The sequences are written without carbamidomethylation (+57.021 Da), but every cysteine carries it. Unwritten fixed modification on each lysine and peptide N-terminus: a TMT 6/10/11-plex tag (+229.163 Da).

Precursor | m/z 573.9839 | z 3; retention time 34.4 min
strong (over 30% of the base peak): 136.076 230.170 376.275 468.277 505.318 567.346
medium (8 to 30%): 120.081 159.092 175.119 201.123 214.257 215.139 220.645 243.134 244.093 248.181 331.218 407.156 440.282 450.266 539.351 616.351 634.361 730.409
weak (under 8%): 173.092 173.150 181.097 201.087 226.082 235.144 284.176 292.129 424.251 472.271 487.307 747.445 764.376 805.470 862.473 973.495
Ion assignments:
ion	m/z
y1+ +K	376.28
y2+ +E	505.32
y3+ +E	634.36
y4+ +I	747.45
y5+ +D	862.47
b1+ +T	331.22
b2+ +H	468.28
b3+ +V	567.35
b3++	284.18
b4+ +Y	730.41
b6+ +QD	973.50
y2-H2O+	487.31
y3-H2O+	616.35
b2-H2O+	450.27
a2+	440.28
a3+	539.35
int IE-CO	215.14
int IE	243.13
int QD	244.09
int YQ	292.13
int YQD	407.16
imm Y	136.08
intact tag	230.17
Interpretation: THVYQDIEEK, near certain
Modified residues: only the fixed ones
Precursor mass error: +3.1 ppm
Share of listed intensity explained: 79%
Bonds covered: 9 of 9
From protein: Probable ribonuclease ZC3H12C (Zc3h12c, Q5DTV4)
Residues: 498-507
Taxon: Mus musculus

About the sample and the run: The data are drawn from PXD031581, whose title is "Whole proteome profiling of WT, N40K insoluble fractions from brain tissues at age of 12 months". Taxonomy: Mus musculus. Recorded for this sample: run type: fraction series; material: hippocampus; time: 12 months of age; extract: RIPA-insoluble fraction (8 M urea, 2% SDS); tmt mix: wild type and N40K transgenic; fraction: 32. Proteins were subjected to digestion with trypsin. Acquisition details: instrument Q Exactive HF, fragmentation HCD.